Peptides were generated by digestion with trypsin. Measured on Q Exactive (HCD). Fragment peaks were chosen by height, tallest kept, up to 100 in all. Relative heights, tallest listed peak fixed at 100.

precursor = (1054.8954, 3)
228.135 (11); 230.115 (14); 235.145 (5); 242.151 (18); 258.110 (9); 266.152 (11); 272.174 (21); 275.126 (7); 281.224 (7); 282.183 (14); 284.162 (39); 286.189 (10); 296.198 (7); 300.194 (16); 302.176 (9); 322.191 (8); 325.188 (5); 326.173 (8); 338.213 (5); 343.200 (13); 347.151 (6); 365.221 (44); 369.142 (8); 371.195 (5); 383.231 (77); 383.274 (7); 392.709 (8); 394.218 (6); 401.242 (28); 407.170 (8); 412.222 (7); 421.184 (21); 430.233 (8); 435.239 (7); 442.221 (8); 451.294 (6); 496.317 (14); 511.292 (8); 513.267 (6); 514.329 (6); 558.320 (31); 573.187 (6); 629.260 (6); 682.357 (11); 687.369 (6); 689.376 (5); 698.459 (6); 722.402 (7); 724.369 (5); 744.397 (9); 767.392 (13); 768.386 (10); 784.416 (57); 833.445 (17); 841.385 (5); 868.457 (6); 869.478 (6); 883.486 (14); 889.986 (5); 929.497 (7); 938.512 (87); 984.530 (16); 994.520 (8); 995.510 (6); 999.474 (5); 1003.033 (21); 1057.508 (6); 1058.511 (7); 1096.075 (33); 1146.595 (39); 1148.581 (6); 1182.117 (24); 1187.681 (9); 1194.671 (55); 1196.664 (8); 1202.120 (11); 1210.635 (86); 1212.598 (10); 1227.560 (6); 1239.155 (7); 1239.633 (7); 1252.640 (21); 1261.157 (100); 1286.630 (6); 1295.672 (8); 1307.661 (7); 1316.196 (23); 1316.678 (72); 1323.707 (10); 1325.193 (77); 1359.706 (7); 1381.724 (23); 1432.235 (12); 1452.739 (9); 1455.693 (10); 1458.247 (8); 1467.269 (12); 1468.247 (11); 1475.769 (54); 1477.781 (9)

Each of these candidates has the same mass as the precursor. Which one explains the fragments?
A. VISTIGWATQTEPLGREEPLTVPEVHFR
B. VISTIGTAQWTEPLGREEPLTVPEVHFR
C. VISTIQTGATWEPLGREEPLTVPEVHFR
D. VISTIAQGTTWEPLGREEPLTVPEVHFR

Choice C, VISTIQTGATWEPLGREEPLTVPEVHFR. How many b and y ions does each candidate match? 22 for A, 23 for B, 26 for C and 23 for D.

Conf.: very strong
Peak labels:
  230.115 internal QT
  242.151 internal IQ
  282.183 b3-H2O
  300.194 b3
  322.191 y2
  325.188 internal TIQ-H2O
  326.173 internal VPE
  343.200 internal TIQ
  383.231 b4-H2O
  392.709 y6++
  401.242 b4
  430.233 internal STIQ
  442.221 y3-NH3
  496.317 b5-H2O
  514.329 b5
  558.320 y4
  682.357 internal PLGREE
  687.369 y5
  767.392 y6-NH3
  784.416 y6
  833.445 y14++
  883.486 y7
  889.986 y15++
  929.497 y16-H2O++
  938.512 y16++
  984.530 y8
  994.520 y17-NH3++
  1003.033 y17++
  1096.075 y18++
  1146.595 y19++
  1182.117 y20++
  1194.671 y10
  1202.120 y21-NH3++
  1210.635 y21++
  1252.640 y22-NH3++
  1261.157 y22++
  1316.196 y23-H2O++
  1316.678 y23-NH3++
  1323.707 y11
  1325.193 y23++
  1381.724 y24++
  1432.235 y25++
  1452.739 y12
  1467.269 y26-NH3++
  1475.769 y26++